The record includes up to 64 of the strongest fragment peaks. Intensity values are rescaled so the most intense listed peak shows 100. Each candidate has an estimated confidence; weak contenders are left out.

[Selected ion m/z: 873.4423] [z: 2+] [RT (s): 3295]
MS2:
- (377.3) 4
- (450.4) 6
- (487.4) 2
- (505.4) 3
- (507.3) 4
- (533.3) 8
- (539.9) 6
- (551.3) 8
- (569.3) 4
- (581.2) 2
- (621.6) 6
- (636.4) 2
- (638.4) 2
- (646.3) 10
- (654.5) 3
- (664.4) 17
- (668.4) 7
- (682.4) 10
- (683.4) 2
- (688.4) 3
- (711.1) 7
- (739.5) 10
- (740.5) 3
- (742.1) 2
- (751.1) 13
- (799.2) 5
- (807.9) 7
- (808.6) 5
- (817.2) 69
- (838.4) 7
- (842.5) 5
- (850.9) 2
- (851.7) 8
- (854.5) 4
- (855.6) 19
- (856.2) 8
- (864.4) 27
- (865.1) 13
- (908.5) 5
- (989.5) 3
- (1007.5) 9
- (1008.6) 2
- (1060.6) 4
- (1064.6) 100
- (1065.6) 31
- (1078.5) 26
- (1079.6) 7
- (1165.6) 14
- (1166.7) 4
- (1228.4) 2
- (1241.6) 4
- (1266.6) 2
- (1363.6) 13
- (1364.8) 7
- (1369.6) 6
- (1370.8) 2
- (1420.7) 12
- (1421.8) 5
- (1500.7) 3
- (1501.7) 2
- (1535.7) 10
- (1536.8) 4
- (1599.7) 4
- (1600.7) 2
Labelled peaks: 377.3: y3 +MVK, 505.4: y4 +Q, 668.4: y5 +Y, 739.5: y6 +A, 838.4: y7 +V, 1064.6: y9 +PE, 1165.6: y10 +T, 1266.6: y11 +T, 1363.6: y12 +P, 1420.7: y13 +G, 711.1: y13²⁺, 1535.7: y14 +D, 817.2: y15²⁺ +P, 581.2: b6, 682.4: b7 +T, 908.5: b9 +PE, 1007.5: b10 +V, 1078.5: b11 +A, 1241.6: b12 +Y, 1369.6: b13 +Q, 1500.7: b14 +M, 1599.7: b15 +V, 664.4: b7-H2O, 989.5: b10-H2O, 1060.6: b11-H2O, 654.5: a7, 864.4: parent-H2O²⁺, 683.4: b7 M+1, 740.5: y6 M+1, 1008.6: b10 M+1, 1065.6: y9 M+1, 1079.6: b11 M+1, 1166.7: y10 M+1, 1364.8: y12 M+1, 1421.8: y13 M+1, 1501.7: b14 M+1, 1536.8: y14 M+1, 1600.7: b15 M+1
Putative IDs:
#1 IPDGPTTPEVAYQMVK, confident
PTMs: none | Chemical formula: C78H124N18O25S | Calculated mass: 1744.8706 Da | Precursor mass error: -0.3 ppm | Backbone bonds with an ion: 14 of 15

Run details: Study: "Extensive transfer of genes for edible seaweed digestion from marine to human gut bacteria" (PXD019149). Sample from Bacteroides thetaiotaomicron. Bacteroides thetaiotaomicron strain 3731 was grown on seaweed-derived carrageenan or galactose as the sole carbon source, in triplicate. Soluble, secreted and membrane proteomes were enriched and analysed by LC-MS/MS to find proteins used in seaweed polysaccharide degradation. Conditions of this sample: strain: 3731. The peptides come from proteins digested with trypsin. Instrument: LTQ Orbitrap Classic; fragmentation: CID. Fragment tolerance: 0.5 m/z.